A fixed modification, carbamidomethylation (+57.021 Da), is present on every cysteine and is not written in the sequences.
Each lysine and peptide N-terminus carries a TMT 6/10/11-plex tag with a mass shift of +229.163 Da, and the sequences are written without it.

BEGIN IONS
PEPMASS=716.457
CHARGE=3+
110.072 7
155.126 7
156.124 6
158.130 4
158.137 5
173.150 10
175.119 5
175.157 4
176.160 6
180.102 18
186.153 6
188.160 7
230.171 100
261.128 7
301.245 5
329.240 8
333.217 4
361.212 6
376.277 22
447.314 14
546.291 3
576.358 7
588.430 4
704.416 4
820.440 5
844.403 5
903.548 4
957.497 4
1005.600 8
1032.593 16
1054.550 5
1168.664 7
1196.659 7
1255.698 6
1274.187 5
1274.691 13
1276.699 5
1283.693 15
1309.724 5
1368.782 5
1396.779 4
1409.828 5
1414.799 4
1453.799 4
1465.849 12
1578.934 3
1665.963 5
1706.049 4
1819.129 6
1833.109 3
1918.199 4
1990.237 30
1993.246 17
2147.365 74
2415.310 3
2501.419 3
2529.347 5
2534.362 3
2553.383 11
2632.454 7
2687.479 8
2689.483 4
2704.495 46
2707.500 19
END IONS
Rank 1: VSDPTKLSKQK (prob. 0.35); VISEAEKAKQK (prob. 0.20); other (prob. 0.45)
More than one sequence is compatible with the scan.
Neutral mass: 2146.349 Da
Fragment assignments, assuming the first: tag ion = 230.171 | a1 = 301.245 | b1 = 329.240 | y1 = 376.277 | y10 = 1819.129 | precursor = 2147.365

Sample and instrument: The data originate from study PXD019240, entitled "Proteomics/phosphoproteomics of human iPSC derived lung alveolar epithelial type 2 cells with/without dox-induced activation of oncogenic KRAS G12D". The biological source of the sample is Homo sapiens. The peptides result from digestion with trypsin. The instrument was Q Exactive HF-X. Fragment m/z values are singly charged equivalents where a charge could be assigned, and as recorded otherwise.